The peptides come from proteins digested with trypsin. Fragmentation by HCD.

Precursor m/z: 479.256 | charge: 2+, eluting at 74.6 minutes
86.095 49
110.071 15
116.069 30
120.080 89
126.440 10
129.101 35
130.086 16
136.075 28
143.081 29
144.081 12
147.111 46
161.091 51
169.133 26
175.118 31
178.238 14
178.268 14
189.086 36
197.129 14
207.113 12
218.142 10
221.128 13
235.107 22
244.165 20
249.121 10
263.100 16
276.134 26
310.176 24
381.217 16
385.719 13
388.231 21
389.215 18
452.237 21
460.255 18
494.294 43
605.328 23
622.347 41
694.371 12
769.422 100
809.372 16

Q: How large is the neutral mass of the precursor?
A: The expression (m/z − 1.00728) × 2 evaluates to 956.497 Da.

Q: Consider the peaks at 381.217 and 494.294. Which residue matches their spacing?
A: The gap amounts to 113.077; the matching residue is leucine or isoleucine (L/I) at residue mass 113.084.

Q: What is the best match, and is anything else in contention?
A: STFQLAYK
Assignment confidence: 99%

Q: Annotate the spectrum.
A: Imm-L/I (86.095); Imm-F (120.080); y1-18 (129.101); y1-17 (130.086); Imm-Y (136.075); y1 (147.111); a2 (161.091); b2 (189.086); internal-AY-28 (207.113); internal-TF-28 (221.128); internal-AY (235.107); internal-TF (249.121); internal-FQ (276.134); y2 (310.176); y3 (381.217); internal-FQL (389.215); internal-FQLA (460.255); y4 (494.294); y5-17 (605.328); y5 (622.347); y6 (769.422)

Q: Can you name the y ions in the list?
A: y1, y2, y3, y4, y5 and y6.